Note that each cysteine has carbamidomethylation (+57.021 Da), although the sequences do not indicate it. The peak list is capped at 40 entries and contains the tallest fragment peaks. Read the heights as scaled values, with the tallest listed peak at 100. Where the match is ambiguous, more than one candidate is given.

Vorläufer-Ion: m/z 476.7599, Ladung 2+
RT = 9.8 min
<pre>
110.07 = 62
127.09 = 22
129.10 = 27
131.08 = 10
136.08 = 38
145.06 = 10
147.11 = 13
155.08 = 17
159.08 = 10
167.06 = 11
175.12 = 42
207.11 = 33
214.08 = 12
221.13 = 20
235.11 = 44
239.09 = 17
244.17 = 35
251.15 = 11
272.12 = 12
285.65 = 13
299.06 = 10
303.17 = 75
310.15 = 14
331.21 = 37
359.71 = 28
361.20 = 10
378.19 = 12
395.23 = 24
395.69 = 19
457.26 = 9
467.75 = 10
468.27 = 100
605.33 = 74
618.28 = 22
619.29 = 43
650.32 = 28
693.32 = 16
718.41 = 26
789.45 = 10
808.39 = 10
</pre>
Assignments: 110.07 -> imm. H, 136.08 -> imm. Y, 175.12 -> y1, 207.11 -> a2, 235.11 -> b2, 251.15 -> internal-IH, 303.17 -> y5^2+, 331.21 -> y3, 359.71 -> y6^2+, 395.23 -> y7^2+, 467.75 -> prec-H2O^2+, 468.27 -> y4, 605.33 -> y5, 718.41 -> y6, 789.45 -> y7
Best candidate: YAIHHGVR
Posterior probability: 99%
Formula: C43H65N15O10; Calculated monoisotopic mass: 951.5039 Da; Explained intensity: 59%; Bond coverage: 6 of 7; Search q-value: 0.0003; Species: Phaffia rhodozyma; Precursor neutral mass: 951.505 Da

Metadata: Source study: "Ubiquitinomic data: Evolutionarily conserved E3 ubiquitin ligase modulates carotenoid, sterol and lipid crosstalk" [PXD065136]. Sample species: Phaffia rhodozyma. The sample: strain: CBS 6938; material: cells; time: 12 h culture; extract: K-ε-GG ubiquitin remnant peptide enrichment. Digested with trypsin. The instrument in this experiment was Q Exactive HF-X; ions were fragmented by HCD.